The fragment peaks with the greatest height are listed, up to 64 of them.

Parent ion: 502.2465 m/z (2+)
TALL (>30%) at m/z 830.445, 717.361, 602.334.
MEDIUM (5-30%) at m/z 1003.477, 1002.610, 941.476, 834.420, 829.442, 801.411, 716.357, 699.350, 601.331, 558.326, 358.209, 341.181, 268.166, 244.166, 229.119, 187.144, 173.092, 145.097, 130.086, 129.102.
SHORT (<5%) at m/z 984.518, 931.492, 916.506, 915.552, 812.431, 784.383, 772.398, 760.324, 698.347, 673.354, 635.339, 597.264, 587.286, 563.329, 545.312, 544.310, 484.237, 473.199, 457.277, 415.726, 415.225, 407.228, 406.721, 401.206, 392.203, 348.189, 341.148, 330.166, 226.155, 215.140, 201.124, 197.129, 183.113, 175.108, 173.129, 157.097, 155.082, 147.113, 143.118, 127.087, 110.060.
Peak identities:
- 244.166: y(2)
- 1003.477: prec
- 129.102: y(1)-H2O
- 130.086: y(1)-NH3
- 226.155: y(2)-H2O
- 760.324: b(7)
- 147.113: y(1)
- 597.264: b(6)
- 407.228: y(3)
- 635.339: y(5)
- 772.398: y(6)
Peptide call: GSSHLDYPK, 0.90
Monoisotopic mass: 1002.4771 Da | Precursor error: +1.4 ppm | Explained intensity: 12% | Backbone bonds with an ion: 5 of 8 | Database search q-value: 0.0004 | Protein: Cell cycle checkpoint protein RAD1 (RAD1, O60671) | Taxon: Homo sapiens | Measured neutral mass: 1002.478 Da
Probably co-isolated: ATIDGSVNPK, charge 2, m/z 501.27; its peaks: b(2) 173.092, y(3) 358.209, b(4) 401.206, y(4) 457.277, y(5) 544.310, y(6) 601.331, y(7) 716.357, y(8) 829.442

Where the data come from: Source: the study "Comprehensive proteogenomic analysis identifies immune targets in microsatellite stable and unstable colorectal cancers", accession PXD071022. Source species: Homo sapiens. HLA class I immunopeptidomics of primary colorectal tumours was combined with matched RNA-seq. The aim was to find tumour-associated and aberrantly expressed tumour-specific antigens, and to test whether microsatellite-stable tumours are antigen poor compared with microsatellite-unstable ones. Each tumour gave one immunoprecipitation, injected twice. Sample conditions: material: primary tumor tissue (colon); clinical group: colorectal adenocarcinoma; extract: HLA class I peptides (W6/32 immunoprecipitation). The peptides were not produced by a protease digestion step. Data were collected on Orbitrap Ascend.